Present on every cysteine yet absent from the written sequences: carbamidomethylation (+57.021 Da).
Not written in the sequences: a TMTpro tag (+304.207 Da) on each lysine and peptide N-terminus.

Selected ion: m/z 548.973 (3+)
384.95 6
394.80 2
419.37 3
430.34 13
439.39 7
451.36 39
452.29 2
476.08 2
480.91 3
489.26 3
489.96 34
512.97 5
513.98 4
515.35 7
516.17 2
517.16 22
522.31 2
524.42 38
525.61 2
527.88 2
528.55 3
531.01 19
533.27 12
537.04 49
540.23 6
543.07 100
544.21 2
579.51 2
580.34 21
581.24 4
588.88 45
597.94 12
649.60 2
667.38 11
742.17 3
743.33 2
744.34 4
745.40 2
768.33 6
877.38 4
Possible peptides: {"NQATSATSEK": 0.99}
Modified residues: only the fixed ones
Elemental formula: C56[13C]14H119N15[15N]4O25
Calculated mass: 1643.8976 Da
Protein match: Centrosomal protein of 170 kDa (CEP170, Q5SW79)
Location: 481-490
Species: Homo sapiens
Measured neutral mass: 1643.897 Da
Order not fixed by the main ion series: Q2-A6
Fragment annotation: p-H2O 3+ (543.07) | b9-H2O 2+ (588.88) | y1 (451.36) | b8-H2O 2+ (524.42) | b7 2+ (489.96) | y2 (580.34) | b6-H2O 2+ (430.34) | b9 2+ (597.94) | b8 2+ (533.27) | y3 (667.38) | b6 2+ (439.39) | y4 (768.33) | y2 M+1 (581.24) | b6 (877.38) | b1 (419.37) | y1 M+1 (452.29)

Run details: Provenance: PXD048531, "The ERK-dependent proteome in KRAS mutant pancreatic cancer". Taxon: Homo sapiens. Experimental condition: material: cultured cells; health: pancreatic ductal adenocarcinoma (KRAS mutant); extract: total peptides (global proteome); multiplexed conditions: SCH772984 1 uM vs vehicle (DMSO), 1 h and 24 h; fraction: 16. Digestion of the proteins employed trypsin. Mass spectrometer Orbitrap Fusion Lumos, fragmentation CID. Expect fragment mass errors of up to 0.5 m/z.